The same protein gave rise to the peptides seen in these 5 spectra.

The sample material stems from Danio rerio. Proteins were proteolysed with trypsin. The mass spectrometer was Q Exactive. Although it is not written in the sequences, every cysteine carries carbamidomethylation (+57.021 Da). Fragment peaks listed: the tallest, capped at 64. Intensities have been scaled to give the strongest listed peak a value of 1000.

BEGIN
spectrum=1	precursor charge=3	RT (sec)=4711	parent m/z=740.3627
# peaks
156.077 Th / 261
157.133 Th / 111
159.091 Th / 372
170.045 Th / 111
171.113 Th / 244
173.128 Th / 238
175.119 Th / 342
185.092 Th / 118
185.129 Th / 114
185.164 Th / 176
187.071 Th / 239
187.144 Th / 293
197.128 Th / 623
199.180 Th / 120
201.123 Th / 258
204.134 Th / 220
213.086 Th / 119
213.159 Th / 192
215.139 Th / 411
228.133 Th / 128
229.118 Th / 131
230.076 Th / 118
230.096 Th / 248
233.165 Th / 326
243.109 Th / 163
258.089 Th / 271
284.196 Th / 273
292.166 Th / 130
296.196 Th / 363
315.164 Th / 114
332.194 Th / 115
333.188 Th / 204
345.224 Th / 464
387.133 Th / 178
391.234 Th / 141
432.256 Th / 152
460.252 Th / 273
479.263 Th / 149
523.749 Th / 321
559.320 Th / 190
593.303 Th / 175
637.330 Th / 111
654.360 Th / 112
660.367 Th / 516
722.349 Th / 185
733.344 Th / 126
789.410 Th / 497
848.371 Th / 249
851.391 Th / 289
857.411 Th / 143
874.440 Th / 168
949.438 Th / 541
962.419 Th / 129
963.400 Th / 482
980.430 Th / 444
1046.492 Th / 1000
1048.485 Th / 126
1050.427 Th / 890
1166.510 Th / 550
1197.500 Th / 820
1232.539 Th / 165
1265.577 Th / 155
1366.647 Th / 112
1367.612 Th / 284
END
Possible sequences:
#1 VLAQNQYGIGEPCETVDAVR: 99%
Identified fragments:
175.119	y1
185.164	a2
213.159	b2
228.133	int. GIG
284.196	b3
345.224	y3
387.133	int. EPC
460.252	y4
523.749	y9++
559.320	y5
637.330	b6-NH3
654.360	b6
660.367	y6
789.410	y7
857.411	b8-NH3
874.440	b8
949.438	y8
1046.492	y9
Likely co-fragmented peptide: ITVWEEENFQGK [z=2] - y2 204.134, b2 215.139, y3 332.194, y4 479.263, y5 593.303, y6 722.349, y7 851.391, y8 980.430, y9 1166.510, y10 1265.577

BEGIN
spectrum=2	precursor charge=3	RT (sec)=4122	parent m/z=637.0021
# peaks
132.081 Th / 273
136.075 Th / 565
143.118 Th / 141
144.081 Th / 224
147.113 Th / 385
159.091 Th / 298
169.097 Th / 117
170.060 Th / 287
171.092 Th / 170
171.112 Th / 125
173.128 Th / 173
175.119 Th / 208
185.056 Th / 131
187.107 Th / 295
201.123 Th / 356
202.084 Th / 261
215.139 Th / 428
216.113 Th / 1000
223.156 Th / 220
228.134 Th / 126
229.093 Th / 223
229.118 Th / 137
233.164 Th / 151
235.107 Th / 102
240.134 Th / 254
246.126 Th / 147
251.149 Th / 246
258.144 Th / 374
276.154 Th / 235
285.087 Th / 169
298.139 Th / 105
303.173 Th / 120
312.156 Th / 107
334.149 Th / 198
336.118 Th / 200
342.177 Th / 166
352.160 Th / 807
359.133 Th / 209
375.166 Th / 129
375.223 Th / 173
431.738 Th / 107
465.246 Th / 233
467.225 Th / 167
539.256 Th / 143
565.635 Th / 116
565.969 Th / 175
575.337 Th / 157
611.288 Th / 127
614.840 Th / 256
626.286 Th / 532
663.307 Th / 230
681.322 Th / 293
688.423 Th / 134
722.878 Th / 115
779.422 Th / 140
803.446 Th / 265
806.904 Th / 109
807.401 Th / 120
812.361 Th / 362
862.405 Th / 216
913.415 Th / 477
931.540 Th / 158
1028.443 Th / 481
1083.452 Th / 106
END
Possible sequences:
#1 DVHISEPAEKDITVVEK: 99%
Identified fragments:
147.113	y1
187.107	a2
258.144	y2-H2O
276.154	y2
298.139	int. EPA
334.149	b3-H2O
352.160	b3
375.223	y3
465.246	b4
467.225	int. HISE
565.635	y15+++
565.969	y15+++ M+1
575.337	y5
611.288	b11++
614.840	y11++
663.307	b6-H2O
681.322	b6
688.423	y6
722.878	y13++
779.422	y14++
803.446	y7
931.540	y8

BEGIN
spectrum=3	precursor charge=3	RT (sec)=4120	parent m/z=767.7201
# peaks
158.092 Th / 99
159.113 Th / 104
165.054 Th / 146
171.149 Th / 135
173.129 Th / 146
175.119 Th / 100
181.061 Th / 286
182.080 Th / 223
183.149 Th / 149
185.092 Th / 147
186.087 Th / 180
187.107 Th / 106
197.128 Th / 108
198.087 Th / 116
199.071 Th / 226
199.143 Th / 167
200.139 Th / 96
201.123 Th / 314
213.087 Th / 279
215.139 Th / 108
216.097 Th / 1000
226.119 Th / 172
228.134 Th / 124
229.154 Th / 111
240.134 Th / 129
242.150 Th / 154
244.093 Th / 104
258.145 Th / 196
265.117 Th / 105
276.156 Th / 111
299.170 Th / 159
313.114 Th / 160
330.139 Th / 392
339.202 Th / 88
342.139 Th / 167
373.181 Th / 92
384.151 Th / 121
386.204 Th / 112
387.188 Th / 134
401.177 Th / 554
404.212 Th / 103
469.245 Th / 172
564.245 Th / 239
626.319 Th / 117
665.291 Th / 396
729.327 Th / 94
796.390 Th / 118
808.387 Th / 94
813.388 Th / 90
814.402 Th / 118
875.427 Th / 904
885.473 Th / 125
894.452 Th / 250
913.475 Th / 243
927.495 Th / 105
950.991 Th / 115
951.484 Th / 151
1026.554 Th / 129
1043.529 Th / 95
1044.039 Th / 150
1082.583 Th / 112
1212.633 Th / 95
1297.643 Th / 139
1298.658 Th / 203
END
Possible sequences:
#1 SQNAIGISRPDTSVPITCQEK: 99%
Identified fragments:
158.092	int. NA-CO
159.113	int. SV-CO
173.129	int. IS-CO
185.092	int. PD-CO
186.087	int. NA
187.107	int. SV
197.128	int. VP
198.087	b2-H2O
199.071	b2-NH3
201.123	int. IS
213.087	int. PD
215.139	int. IT
216.097	b2
242.150	int. AIG
258.145	y2-H2O
276.156	y2
299.170	int. NAI
313.114	b3-NH3
330.139	b3
373.181	a4
384.151	b4-NH3
386.204	y3-H2O
387.188	y3-NH3
401.177	b4
404.212	y3
564.245	y4
665.291	y5
875.427	y7
894.452	y16++
927.495	b9
950.991	y17++
951.484	y17++ M+1
1043.529	y19++
1044.039	y19++ M+1

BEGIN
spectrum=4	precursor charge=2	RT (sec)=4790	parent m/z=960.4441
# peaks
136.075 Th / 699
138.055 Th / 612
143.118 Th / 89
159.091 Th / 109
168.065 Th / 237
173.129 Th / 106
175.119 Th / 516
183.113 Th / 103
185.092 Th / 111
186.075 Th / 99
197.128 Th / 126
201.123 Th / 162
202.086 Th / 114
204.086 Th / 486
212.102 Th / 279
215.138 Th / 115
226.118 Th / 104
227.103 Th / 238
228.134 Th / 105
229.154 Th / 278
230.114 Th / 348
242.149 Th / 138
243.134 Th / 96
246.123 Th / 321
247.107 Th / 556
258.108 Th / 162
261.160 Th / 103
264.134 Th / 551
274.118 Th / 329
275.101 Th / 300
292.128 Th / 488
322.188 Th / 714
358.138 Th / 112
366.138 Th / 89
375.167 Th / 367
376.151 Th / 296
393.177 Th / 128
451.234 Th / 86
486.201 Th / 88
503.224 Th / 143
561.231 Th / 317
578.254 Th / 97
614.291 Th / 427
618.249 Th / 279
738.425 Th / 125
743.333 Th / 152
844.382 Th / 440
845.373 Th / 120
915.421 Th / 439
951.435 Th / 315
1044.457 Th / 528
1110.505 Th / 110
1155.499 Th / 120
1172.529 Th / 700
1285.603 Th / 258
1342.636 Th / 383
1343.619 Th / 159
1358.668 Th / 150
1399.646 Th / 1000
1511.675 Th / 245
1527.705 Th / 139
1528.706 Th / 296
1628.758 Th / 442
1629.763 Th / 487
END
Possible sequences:
#1 QYTQGGLQEATEYEFR: 99%
Identified fragments:
136.075	imm Y
175.119	y1
212.102	int. TQ-H2O
228.134	int. GGL
230.114	int. TQ
242.149	int. LQ
258.108	int. QE
264.134	a2
274.118	b2-H2O
275.101	b2-NH3
292.128	b2
322.188	y2
375.167	b3-H2O
376.151	b3-NH3
393.177	b3
451.234	y3
503.224	b4-H2O
561.231	b5-NH3
578.254	b5
614.291	y4
618.249	b6-NH3
743.333	y5
844.382	y6
915.421	y7
951.435	precursor-H2O++
1044.457	y8
1155.499	y9-NH3
1172.529	y9
1285.603	y10
1342.636	y11
1399.646	y12
1527.705	y13
1628.758	y14
1629.763	y14 M+1

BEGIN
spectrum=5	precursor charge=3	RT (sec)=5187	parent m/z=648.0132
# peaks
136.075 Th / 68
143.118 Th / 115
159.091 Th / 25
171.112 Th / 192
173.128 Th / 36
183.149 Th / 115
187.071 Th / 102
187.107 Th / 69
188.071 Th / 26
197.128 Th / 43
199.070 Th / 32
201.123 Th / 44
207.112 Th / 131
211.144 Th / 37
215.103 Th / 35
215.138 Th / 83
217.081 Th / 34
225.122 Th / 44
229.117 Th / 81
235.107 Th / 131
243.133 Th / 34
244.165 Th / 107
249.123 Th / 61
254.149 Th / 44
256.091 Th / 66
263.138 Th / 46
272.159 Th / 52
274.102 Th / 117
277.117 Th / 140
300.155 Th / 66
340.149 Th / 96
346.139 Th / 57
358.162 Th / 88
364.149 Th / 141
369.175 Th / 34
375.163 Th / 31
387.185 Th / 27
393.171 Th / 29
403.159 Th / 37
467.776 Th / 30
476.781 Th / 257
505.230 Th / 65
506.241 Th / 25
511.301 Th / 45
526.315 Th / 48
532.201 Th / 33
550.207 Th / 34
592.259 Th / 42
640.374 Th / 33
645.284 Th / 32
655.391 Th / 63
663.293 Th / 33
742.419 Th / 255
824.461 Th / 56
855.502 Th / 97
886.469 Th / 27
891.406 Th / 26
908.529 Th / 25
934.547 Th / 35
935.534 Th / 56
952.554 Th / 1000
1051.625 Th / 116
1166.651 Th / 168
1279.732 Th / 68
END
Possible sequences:
#1 IGESFEIDVPISGRPTPK: 99%
Identified fragments:
143.118	a2
171.112	b2
173.128	int. IS-CO
183.149	int. PI-CO
187.071	int. GE
187.107	int. DV-CO
197.128	int. VP
199.070	int. ES-H2O
201.123	int. IS
207.112	int. SF-CO
211.144	int. PI
215.103	int. DV
215.138	int. EI-CO
217.081	int. ES
225.122	int. EI-H2O
229.117	int. ID
235.107	int. SF
243.133	int. EI
244.165	y2
249.123	int. FE-CO
256.091	int. GES-H2O
272.159	a3
274.102	int. GES
277.117	int. FE
300.155	b3
340.149	int. EID-H2O
346.139	int. ESF-H2O
358.162	int. EID
364.149	int. ESF
369.175	b4-H2O
387.185	b4
467.776	y9-H2O++
476.781	y9++
505.230	int. FEID
511.301	int. PISGR
526.315	y10++
640.374	y12++
645.284	b6-H2O
655.391	y6
663.293	b6
742.419	y7
855.502	y8
886.469	y16++
891.406	b8
934.547	y9-H2O
935.534	y9-NH3
952.554	y9
1051.625	y10
1166.651	y11
1279.732	y12

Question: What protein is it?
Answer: Titin isoform X1 (ttn.1, A0AC58GHJ4).